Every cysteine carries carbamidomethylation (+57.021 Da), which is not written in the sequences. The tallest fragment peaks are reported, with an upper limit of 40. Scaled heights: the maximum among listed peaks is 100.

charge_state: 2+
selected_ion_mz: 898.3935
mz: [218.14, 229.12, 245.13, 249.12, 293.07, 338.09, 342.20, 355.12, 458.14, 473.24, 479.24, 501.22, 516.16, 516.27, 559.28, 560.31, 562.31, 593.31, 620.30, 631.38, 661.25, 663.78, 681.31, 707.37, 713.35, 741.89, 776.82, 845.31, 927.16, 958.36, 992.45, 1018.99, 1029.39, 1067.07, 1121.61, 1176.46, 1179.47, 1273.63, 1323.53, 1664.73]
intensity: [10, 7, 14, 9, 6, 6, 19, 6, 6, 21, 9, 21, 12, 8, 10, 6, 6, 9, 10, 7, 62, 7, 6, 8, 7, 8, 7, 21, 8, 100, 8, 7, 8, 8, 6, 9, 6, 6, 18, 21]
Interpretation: MIVEGHLDEYNNM[+15.9949]SK
ID confidence: tentative
Runners-up: nothing close
Peak annotations: y14 = 1664.73, b2 = 245.13, b4 = 473.24

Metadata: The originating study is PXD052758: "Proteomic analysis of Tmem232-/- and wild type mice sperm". Sample: Mus musculus. Experimental condition: material: sperm from caudal epididymis; time: 8 weeks old; multiplexed genotypes: Tmem232 knockout and wild type. The proteins had been digested by trypsin. The data come from timsTOF Pro. Fragment m/z values are singly charged equivalents where a charge could be assigned, and as recorded otherwise.